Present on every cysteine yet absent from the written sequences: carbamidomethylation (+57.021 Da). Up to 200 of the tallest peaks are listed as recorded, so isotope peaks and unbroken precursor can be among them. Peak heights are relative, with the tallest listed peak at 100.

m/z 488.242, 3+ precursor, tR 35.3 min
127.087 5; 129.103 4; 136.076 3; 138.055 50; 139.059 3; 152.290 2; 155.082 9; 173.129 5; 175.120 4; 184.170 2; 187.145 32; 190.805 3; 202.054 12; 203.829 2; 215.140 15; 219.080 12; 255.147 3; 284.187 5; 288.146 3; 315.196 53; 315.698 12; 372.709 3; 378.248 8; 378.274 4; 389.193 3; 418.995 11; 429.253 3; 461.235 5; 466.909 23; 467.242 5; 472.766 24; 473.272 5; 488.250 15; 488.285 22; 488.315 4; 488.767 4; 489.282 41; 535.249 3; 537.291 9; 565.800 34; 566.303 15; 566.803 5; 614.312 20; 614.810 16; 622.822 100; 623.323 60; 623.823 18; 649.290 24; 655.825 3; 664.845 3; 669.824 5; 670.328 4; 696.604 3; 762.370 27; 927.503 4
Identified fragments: 175.12 -> y1 +R | 315.20 -> y5++ | 372.71 -> y6++ +D | 429.25 -> y7++ +L | 472.77 -> y8++ +S | 537.29 -> y9++ +E | 565.80 -> y10++ +G | 622.82 -> y11++ +N | 219.08 -> b2 +AM(ox) | 927.50 -> y8-NH3 | 614.31 -> y11-NH3++ | 155.08 -> b2-CH4SO | 466.91 -> p-CH4SO+++ | 315.70 -> y5++ 13C | 467.24 -> p-CH4SO+++ 13C | 473.27 -> y8++ 13C | 566.30 -> y10++ 13C | 566.80 -> y10++ 13C2 | 614.81 -> y11-NH3++ 13C | 623.32 -> y11++ 13C | 623.82 -> y11++ 13C2
Likeliest peptide: AM(ox)NGESLDGRQIR, high, 99%
Modifications: oxidation on M2
Molecular formula: C57H99N21O22S
Calculated monoisotopic mass: 1461.6994 Da
Share of listed intensity explained: 56%
Bonds covered: 8 of 12
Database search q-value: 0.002
Protein: RNA-binding protein 3 (RBM3, P98179)
Residues whose order the peaks leave open: A1-M2, G9-I12

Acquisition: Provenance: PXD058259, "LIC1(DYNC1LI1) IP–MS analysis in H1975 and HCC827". The sample material stems from Homo sapiens. Sample details: strain: NCI-H1975; material: cell lysate immunoprecipitate; extract: anti-V5 immunoprecipitation, in-gel digest. Proteolysis: trypsin. The fragments were produced by HCD.